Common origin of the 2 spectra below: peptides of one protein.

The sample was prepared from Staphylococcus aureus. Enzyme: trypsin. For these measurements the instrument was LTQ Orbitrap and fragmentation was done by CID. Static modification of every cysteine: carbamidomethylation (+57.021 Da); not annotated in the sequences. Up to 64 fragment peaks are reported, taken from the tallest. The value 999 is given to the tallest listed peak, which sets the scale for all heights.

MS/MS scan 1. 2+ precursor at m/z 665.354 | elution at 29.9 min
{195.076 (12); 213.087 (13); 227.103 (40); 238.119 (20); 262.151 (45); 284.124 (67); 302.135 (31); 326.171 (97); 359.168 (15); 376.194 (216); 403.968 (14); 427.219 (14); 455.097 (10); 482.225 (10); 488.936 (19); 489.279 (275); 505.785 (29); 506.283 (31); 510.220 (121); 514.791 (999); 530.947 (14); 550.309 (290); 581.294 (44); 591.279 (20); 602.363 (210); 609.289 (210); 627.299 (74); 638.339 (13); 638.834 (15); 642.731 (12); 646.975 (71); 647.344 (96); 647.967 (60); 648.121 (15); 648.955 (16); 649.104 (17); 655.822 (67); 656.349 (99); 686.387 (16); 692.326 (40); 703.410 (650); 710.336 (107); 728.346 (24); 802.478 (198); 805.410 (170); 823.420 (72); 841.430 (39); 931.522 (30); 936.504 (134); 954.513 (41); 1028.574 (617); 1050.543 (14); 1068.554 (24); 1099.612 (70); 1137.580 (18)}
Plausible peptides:
1) ETAPEVTLLNSR: 0.99
Peak identities: y2+ = 262.151; y3+ = 376.194; y4+ = 489.279; y5+ = 602.363; y6+ = 703.410; y7+ = 802.478; y8+ = 931.522; y9+ = 1028.574; y9++ = 514.791; y10+ = 1099.612; y10++ = 550.309; b3+ = 302.135; b6+ = 627.299; b7+ = 728.346; b8+ = 841.430; b9+ = 954.513; b10+ = 1068.554; y3-NH3+ = 359.168; y6-NH3+ = 686.387; y9-H2O++ = 505.785; y9-NH3++ = 506.283; b2-H2O+ = 213.087; b3-H2O+ = 284.124; b5-H2O+ = 510.220; b6-H2O+ = 609.289; b7-H2O+ = 710.336; b8-H2O+ = 823.420; b9-H2O+ = 936.504; b10-H2O+ = 1050.543; b11-H2O+ = 1137.580; precursor-H2O++ = 656.349; int. PE = 227.103; int. PEV = 326.171; int. PEVT = 427.219

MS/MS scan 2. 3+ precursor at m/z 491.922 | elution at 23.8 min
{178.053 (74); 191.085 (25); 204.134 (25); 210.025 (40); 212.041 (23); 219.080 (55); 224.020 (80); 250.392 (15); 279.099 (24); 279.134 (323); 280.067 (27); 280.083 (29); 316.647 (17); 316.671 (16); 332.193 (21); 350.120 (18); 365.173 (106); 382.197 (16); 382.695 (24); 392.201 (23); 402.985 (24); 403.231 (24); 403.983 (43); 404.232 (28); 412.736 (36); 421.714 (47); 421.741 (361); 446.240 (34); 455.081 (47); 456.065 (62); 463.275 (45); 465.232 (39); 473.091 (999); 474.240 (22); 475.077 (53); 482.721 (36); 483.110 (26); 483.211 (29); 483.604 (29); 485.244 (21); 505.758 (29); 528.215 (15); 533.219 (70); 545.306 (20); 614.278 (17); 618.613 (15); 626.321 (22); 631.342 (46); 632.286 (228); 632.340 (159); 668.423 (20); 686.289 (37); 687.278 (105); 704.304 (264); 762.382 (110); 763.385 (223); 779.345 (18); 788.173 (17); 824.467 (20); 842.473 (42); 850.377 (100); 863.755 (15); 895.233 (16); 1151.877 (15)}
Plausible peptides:
1) HTMYVPLSVNANK: 0.99
Peak identities: y3+ = 332.193; y4+ = 446.240; y5+ = 545.306; y6+ = 632.340; y6++ = 316.671; y8+ = 842.473; y8++ = 421.741; b4+ = 533.219; b5+ = 632.286; b5++ = 316.647; b6++ = 365.173; b7++ = 421.714; b8++ = 465.232; y8-H2O+ = 824.467; y8-H2O++ = 412.736; b5-H2O+ = 614.278; b9-H2O++ = 505.758

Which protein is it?
Poly(ribitol-phosphate) beta-N-acetylglucosaminyltransferase TarS (tarS, A0A0H3JPC6).

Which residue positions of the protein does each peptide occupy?
ETAPEVTLLNSR (136-147), HTMYVPLSVNANK (397-409).

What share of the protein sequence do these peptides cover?
covered=25; length=573 residues; coverage=4%